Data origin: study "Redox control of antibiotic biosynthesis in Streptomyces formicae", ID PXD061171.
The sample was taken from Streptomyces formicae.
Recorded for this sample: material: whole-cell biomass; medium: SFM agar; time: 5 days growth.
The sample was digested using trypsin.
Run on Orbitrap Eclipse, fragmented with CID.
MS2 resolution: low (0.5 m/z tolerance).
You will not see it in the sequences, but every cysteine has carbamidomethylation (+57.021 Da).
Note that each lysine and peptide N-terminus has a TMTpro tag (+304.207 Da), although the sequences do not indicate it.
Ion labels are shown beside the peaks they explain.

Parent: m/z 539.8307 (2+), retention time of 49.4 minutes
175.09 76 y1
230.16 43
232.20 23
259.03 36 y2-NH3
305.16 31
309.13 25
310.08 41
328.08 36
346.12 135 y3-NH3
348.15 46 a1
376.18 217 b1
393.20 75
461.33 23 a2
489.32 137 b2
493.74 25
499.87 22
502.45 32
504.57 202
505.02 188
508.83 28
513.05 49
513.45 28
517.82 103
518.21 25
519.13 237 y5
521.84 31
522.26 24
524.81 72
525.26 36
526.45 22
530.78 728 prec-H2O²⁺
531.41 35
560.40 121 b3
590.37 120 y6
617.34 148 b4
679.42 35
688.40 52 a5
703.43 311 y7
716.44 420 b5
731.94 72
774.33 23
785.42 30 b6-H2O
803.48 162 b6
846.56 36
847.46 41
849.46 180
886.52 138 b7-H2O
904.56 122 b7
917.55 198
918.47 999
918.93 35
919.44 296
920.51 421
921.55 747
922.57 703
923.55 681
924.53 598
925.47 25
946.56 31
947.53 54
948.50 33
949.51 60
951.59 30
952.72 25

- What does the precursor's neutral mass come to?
  Applying (m/z − 1.00728) × 2 yields 1077.647 Da.

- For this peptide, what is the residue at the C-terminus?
  R = arginine.

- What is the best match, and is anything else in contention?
  ALAGVSTR
P(correct): 99%

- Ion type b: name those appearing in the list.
  b1, b2, b3, b4, b5, b6 and b7.